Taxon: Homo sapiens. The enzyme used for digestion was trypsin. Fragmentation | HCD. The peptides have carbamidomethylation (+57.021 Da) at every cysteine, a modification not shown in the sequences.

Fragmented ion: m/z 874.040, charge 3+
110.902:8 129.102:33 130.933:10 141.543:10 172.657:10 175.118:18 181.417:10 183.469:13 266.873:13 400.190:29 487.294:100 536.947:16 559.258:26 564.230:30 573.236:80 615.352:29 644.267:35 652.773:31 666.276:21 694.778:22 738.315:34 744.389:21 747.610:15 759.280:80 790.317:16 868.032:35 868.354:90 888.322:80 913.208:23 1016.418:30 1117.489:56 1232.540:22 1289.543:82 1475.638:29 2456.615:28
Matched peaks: 175.118 is y1 +R | 487.294 is y4 +PSK | 615.352 is y5 +Q | 744.389 is y6 +E | 1117.489 is y9 +DEE | 559.258 is y9(2+) | 1232.540 is y10 +D | 1289.543 is y11 +G | 1475.638 is y12 +W | 738.315 is y12(2+) | 400.190 is b4 | 644.267 is b6 +ED | 759.280 is b7 +D | 888.322 is b8 +E | 1016.418 is b9 +K | 573.236 is b10(2+) +E | 666.276 is b11(2+) +W | 694.778 is b12(2+) +G | 564.230 is b10-18(2+) | 868.032 is p-18(3+) | 868.354 is p-17(3+)
Candidates, best first: {"RGADEDDEKEWGDDEEEQPSKR": 0.99}
Modified residues: none; Formula: C105H158N32O47; Bond coverage: 13 of 21; Source protein: Spliceosome associated factor 3, U4/U6 recycling protein (SART3, Q15020); Location: 623-644